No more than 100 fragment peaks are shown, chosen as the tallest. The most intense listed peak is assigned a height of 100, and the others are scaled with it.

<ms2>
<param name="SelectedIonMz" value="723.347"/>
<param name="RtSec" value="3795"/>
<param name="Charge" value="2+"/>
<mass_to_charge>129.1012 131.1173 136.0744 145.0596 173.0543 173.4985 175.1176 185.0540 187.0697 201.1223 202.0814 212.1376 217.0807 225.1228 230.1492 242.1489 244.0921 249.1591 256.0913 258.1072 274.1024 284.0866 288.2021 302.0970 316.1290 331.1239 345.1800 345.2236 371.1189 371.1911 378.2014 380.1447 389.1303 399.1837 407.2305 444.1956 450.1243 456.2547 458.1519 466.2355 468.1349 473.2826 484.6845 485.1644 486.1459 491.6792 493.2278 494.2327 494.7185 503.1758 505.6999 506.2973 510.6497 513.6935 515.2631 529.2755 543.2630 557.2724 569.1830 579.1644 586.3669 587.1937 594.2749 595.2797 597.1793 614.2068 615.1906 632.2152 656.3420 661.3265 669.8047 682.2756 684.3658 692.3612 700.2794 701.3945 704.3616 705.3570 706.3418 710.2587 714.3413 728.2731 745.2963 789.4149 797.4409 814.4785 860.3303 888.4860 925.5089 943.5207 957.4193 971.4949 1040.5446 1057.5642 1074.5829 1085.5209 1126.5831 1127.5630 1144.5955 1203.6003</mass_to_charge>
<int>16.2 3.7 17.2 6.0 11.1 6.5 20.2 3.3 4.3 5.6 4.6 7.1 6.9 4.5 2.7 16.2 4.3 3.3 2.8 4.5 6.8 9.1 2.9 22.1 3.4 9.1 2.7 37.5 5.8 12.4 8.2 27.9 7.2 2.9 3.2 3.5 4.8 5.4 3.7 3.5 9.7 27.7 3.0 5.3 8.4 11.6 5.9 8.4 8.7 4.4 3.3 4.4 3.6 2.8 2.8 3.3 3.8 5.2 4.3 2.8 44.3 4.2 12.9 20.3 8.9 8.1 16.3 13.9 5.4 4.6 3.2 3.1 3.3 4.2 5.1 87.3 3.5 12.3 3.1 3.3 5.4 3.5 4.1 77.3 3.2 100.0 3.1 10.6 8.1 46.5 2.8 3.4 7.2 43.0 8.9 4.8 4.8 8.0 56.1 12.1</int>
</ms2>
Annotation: 175.1176 = y1, 288.2021 = y2, 345.2236 = y3, 473.2826 = y4, 586.3669 = y5, 701.3945 = y6, 814.4785 = y7, 943.5207 = y8, 1057.5642 = y9, 1144.5955 = y10, 173.0543 = b2, 302.0970 = b3, 389.1303 = b4, 503.1758 = b5, 632.2152 = b6, 745.2963 = b7, 860.3303 = b8, 456.2547 = y4-NH3, 684.3658 = y6-NH3, 925.5089 = y8-H2O, 1040.5446 = y9-NH3, 1126.5831 = y10-H2O, 1127.5630 = y10-NH3, 284.0866 = b3-H2O, 371.1189 = b4-H2O, 485.1644 = b5-H2O, 486.1459 = b5-NH3, 614.2068 = b6-H2O, 615.1906 = b6-NH3, 728.2731 = b7-NH3, 145.0596 = a2, 274.1024 = a3, 714.3413 = prec-H2O 2+, 187.0697 = internal GE, 202.0814 = internal SN, 217.0807 = internal ES, 242.1489 = internal LQ, 244.0921 = internal NE, 331.1239 = internal ESN
Possible sequences:
#1 N[Deamidated]GESNELDLQGIR - near certain, 99%
Modifications: deamidation on N1
Formula: C58H96N18O25
Theoretical neutral mass: 1444.6794 Da
Protein match: Canopy FGF signaling regulator 2 (CNPY2, A0A8D1D8B1)
Position in protein: 136-148
Measured neutral mass: 1444.679 Da
Order taken from the database: N1-G2

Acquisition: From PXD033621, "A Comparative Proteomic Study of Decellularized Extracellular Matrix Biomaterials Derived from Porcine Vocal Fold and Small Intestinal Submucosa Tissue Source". Source species: Sus scrofa. The sample: material: vocal fold; treatment: decellularized. Proteolytic enzyme: trypsin. The mass spectrometer used for acquisition was Orbitrap Fusion.